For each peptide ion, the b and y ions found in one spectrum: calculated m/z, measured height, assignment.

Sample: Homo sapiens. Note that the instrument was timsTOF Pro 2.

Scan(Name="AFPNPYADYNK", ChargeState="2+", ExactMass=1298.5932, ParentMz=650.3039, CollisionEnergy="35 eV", peak_list=[(424.219, 23, "y3"), (539.246, 41, "y4"), (610.283, 23, "y5"), (690.325, 32, "b6"), (773.346, 43, "y6"), (870.399, 100, "y7"), (984.442, 45, "y8"), (1081.495, 47, "y9")])

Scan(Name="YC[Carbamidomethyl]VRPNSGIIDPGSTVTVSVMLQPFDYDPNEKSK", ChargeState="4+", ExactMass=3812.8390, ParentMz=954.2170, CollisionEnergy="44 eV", peak_list=[(324.101, 77, "b2"), (467.714, 58, "b8++"), (524.256, 74, "b9++"), (579.271, 75, "b4"), (638.311, 69, "b11++"), (670.312, 42, "y11++"), (686.838, 62, "b12++"), (702.378, 58, "y6"), (715.348, 62, "b13++"), (734.341, 45, "y12++"), (758.864, 10, "b14++"), (790.366, 42, "b6"), (809.388, 60, "b15++"), (817.405, 37, "y7"), (856.403, 40, "y14++"), (877.398, 71, "b7"), (909.446, 45, "b17++"), (934.420, 65, "b8"), (949.454, 66, "y16++"), (980.468, 38, "y8"), (998.988, 54, "y17++"), (1047.504, 35, "b9"), (1049.512, 100, "y18++"), (1095.495, 84, "y9"), (1099.046, 45, "y19++"), (1149.570, 79, "y20++"), (1160.588, 40, "b10"), (1193.086, 38, "y21++"), (1221.597, 39, "y22++"), (1242.564, 15, "y10"), (1270.123, 31, "y23++"), (1275.615, 55, "b11"), (1327.636, 32, "y24++"), (1339.616, 37, "y11"), (1384.178, 48, "y25++"), (1429.689, 47, "b13"), (1467.675, 7, "y12"), (1617.769, 36, "b15")])

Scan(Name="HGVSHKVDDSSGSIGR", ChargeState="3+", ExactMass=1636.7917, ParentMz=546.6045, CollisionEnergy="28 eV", peak_list=[(294.156, 74, "b3"), (323.675, 73, "b6++"), (373.209, 64, "b7++"), (381.188, 70, "b4"), (430.722, 100, "b8++"), (488.236, 90, "b9++"), (489.278, 55, "y5"), (518.247, 18, "b5"), (531.752, 39, "b10++"), (560.783, 62, "y11++"), (646.342, 44, "b6"), (663.342, 15, "y7"), (672.829, 49, "y13++"), (703.837, 59, "b14++"), (750.874, 66, "y15++"), (778.369, 77, "y8"), (893.396, 89, "y9"), (992.464, 69, "y10"), (1120.559, 22, "y11")])

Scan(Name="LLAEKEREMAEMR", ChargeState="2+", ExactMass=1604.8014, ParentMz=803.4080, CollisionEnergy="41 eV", peak_list=[(306.159, 94, "y2"), (435.202, 76, "y3"), (637.280, 61, "y5"), (766.322, 24, "y6"), (969.536, 100, "b8"), (1300.657, 51, "b11")])